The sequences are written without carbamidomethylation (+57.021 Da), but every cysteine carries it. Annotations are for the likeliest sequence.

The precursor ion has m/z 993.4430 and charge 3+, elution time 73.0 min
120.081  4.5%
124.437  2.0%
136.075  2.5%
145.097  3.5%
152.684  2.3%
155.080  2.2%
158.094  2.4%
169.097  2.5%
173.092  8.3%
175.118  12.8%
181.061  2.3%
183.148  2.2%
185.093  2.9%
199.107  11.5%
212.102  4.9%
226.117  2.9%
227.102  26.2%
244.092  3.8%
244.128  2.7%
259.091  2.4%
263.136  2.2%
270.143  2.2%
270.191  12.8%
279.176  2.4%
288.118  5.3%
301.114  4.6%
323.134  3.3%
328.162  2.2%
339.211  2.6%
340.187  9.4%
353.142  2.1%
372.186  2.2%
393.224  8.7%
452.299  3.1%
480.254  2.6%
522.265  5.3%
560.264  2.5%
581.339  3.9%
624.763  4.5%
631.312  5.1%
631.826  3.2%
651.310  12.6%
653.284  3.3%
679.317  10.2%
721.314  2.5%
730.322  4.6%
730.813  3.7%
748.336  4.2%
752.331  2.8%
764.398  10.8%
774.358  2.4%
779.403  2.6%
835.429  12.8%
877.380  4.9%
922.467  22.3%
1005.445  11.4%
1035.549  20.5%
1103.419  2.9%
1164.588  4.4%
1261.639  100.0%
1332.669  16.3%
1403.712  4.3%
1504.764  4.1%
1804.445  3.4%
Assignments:
- 175.118: y1
- 393.224: y3
- 522.265: y4
- 651.310: y5
- 764.398: y6
- 835.429: y7
- 922.467: y8
- 1035.549: y9
- 1164.588: y10
- 1261.639: y11
- 1332.669: y12
- 1403.712: y13
- 1504.764: y14
- 270.191: b2
- 679.317: b5
- 1103.419: b9
- 158.094: y1-NH3
- 779.403: y15-H2O++
- 339.211: b3-H3PO4
- 452.299: b4-H3PO4
- 581.339: b5-H3PO4
- 748.336: b6-H3PO4
- 877.380: b7-H3PO4
- 1005.445: b9-H3PO4
- 624.763: b11-H3PO4++
- 653.284: b12-H3PO4++
- 145.097: int AT-CO
- 155.080: int AT-H2O
- 169.097: int AP
- 173.092: int AT
- 199.107: int PE-CO
- 226.117: int ATA-H2O
- 227.102: int PE
- 244.092: int NE
- 244.128: int ATA
- 259.091: int EE
- 301.114: int NEG
- 340.187: int PEL
- 120.081: Imm-F
Top hit: RLS[Phospho]LES[Phospho]EGANEGATAAPELSALEEAFR
Confidence: 99%
Lower-ranked matches: none found
Elemental formula: C119H194N34O51P2
Calculated monoisotopic mass: 2977.3107 Da
Bonds covered: 16 of 26
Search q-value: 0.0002
Protein match: Tubulin polymerization-promoting protein (Tppp, Q7TQD2)
Residues: 29-55
Species: Mus musculus
Residues the ladder does not order: R1-L2, S3-E5, S6-A9, N10-A13, A25-F26

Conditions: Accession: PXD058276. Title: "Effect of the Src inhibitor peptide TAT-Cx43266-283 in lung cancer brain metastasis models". The origin of the sample is Mus musculus. Conditions of this sample: extract: phosphopeptides (titanium dioxide enrichment). Protease for the digest: trypsin. Spectra from Q Exactive.